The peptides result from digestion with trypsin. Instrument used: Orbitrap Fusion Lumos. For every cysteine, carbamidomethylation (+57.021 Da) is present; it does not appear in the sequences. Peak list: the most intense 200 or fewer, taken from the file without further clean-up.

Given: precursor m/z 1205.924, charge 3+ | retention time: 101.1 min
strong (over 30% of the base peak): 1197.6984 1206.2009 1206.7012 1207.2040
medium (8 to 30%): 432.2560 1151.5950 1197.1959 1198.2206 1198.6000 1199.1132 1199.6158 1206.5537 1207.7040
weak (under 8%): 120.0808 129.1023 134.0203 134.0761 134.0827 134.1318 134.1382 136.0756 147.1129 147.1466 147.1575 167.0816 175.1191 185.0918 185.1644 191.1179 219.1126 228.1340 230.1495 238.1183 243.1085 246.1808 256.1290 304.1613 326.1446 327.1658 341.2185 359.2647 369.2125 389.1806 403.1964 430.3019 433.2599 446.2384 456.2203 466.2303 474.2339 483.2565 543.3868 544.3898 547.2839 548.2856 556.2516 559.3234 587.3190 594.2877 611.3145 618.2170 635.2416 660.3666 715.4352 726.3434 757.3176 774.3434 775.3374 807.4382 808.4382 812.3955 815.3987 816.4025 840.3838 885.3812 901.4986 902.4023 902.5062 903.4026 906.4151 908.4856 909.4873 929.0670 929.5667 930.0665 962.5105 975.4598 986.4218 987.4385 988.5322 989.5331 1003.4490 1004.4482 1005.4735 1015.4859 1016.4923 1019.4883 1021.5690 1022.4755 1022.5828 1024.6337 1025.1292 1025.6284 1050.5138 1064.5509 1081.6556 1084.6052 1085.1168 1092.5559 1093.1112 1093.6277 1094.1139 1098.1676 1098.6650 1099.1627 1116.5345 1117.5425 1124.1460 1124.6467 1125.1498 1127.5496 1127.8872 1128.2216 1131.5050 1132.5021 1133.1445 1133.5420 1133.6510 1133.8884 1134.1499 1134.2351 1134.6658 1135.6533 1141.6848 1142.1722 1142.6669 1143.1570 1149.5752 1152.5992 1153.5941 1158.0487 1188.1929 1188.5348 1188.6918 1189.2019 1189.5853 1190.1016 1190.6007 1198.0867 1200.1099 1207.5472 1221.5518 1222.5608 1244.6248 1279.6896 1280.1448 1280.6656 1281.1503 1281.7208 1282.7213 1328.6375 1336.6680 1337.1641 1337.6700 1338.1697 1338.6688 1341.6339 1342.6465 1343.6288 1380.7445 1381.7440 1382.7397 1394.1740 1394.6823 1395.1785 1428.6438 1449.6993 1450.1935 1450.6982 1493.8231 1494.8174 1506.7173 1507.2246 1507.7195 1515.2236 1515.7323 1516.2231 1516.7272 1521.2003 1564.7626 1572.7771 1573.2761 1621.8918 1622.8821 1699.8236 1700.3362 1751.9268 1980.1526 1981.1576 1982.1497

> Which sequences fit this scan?
AFPSAINQDNYPNGGFTAEQITKYSGEGDLAIVK - high, 99%

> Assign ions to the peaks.
Imm-F 120.0808 | y1-H2O+ 129.1023 | Imm-Y 136.0756 | y1+ 147.1129 | a2+ 191.1179 | b2+ 219.1126 | internal PSA-H2O 238.1183 | y2+ 246.1808 | internal PSA 256.1290 | internal PNGG 326.1446 | y3+ 359.2647 | internal PSAI 369.2125 | b4+ 403.1964 | y4+ 430.3019 | a5+ 446.2384 | b5-H2O+ 456.2203 | b5+ 474.2339 | internal PSAIN 483.2565 | y5+ 543.3868 | y5+ M+1 544.3898 | a6+ 559.3234 | b6+ 587.3190 | internal PSAINQ 611.3145 | y7+ 715.4352 | b8-NH3+ 812.3955 | y9+ 901.4986 | y9+ M+1 902.5062 | y10+ 988.5322 | y10+ M+1 989.5331 | y21++ 1092.5559 | y22++ 1149.5752 | y11+ 1151.5950 | y11+ M+1 1152.5992 | y11+ M+2 1153.5941 | b11+ 1221.5518 | b11+ M+1 1222.5608 | y12+ 1279.6896 | y25++ 1336.6680 | y25++ M+1 1337.1641 | y25++ M+2 1337.6700 | y25++ M+3 1338.1697 | y13+ 1380.7445 | y13+ M+1 1381.7440 | y13+ M+2 1382.7397 | y26++ 1394.1740 | y26++ M+1 1394.6823 | y26++ M+2 1395.1785 | y27-NH3++ 1449.6993 | y27-NH3++ M+1 1450.1935 | y27-NH3++ M+2 1450.6982 | y14+ 1493.8231 | y14+ M+1 1494.8174 | y28-NH3++ 1506.7173 | y28-NH3++ M+1 1507.2246 | y28-NH3++ M+2 1507.7195 | y28++ 1515.2236 | y28++ M+1 1515.7323 | y28++ M+2 1516.2231 | y28++ M+3 1516.7272 | y15+ 1621.8918 | y15+ M+1 1622.8821

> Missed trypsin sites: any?
The number of missed sites is 1: after K23.

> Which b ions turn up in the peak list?
b2, b4, b5, b6 and b11.

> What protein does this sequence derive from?
Glutamyl endopeptidase (sspA, P0C1U8, Staphylococcus aureus), residues 133 to 166.